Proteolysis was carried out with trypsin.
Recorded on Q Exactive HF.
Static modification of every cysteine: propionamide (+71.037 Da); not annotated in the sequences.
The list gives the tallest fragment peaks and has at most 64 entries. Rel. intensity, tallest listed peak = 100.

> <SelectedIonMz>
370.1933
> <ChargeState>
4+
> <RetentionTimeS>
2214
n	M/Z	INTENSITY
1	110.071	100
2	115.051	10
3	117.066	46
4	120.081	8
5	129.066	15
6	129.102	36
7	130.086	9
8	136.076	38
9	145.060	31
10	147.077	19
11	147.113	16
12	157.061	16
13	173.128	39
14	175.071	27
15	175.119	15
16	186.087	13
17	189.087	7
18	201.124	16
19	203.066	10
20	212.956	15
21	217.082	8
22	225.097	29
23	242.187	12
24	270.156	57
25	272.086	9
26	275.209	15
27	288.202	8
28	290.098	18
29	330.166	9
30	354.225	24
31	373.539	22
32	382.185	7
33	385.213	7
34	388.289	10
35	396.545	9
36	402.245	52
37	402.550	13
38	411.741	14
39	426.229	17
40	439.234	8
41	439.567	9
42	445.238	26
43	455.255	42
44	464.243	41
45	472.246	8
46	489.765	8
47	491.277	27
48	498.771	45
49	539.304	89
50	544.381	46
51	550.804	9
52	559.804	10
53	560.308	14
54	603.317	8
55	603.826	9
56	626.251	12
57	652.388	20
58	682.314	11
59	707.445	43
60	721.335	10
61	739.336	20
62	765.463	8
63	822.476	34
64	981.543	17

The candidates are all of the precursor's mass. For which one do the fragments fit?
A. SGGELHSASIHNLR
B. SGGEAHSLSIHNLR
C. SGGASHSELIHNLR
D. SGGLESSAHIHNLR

SGGASHSELIHNLR, choice C.

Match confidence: 0.99
Fragment ions: 175.119 y1 +R | 288.202 y2 +L | 402.245 y3 +N | 539.304 y4 +H | 270.156 y4++ | 652.388 y5 +I | 981.543 y8 +SEL | 491.277 y8++ | 559.804 y9++ +H | 373.539 y9+++ | 603.317 y10++ +S | 402.550 y10+++ | 426.229 y11+++ +A | 445.238 y12+++ +G | 464.243 y13+++ +G | 145.060 b2 +SG | 550.804 y9-H2O++ | 117.066 a2 | 115.051 int. GG | 129.066 int. GA | 186.087 int. GGA | 189.087 int. SE-CO | 217.082 int. SE | 225.097 int. SH | 330.166 int. SEL | 110.071 imm. H | 560.308 y9++ isotope